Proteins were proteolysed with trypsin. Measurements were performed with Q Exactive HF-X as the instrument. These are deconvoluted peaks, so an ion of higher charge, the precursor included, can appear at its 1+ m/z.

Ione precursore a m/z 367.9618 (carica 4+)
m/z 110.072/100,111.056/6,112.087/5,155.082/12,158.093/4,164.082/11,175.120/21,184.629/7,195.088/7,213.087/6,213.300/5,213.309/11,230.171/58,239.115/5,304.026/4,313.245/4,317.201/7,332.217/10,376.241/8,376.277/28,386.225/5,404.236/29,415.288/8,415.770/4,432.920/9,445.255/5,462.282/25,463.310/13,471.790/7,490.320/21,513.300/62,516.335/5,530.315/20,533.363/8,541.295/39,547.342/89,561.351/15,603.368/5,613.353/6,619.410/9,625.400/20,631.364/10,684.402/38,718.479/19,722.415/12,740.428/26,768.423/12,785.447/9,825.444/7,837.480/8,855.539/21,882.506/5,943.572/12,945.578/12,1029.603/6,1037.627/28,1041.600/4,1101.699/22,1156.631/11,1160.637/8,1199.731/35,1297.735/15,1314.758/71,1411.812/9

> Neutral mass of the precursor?
1467.818 Da, obtained as 4 × (m/z − 1.00728).

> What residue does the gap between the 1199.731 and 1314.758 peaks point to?
The two peaks differ by 115.027; this matches aspartate (D), residue mass 115.027.

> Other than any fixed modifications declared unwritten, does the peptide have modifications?
Yes. To report: a TMT 6/10/11-plex tag on K5 and a TMT 6/10/11-plex tag on K10.

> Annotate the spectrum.
376.277 = y1; 490.320 = y2; 547.342 = y3; 684.402 = y4; 1199.731 = y7; 1314.758 = y8; 1411.812 = y9; 155.082 = b2; 530.315 = y3-17; 1297.735 = y8-17; 195.088 = internal-HG; 213.087 = internal-PD; 239.115 = internal-TH; 415.288 = internal-GK[+229.1629]; 516.335 = internal-GK[+229.1629]T; 631.364 = internal-DGK[+229.1629]T; 110.072 = Imm-H; 230.171 = tag ion

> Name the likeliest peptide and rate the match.
GPDGK[+229.1629]THGNK[+229.1629], 99%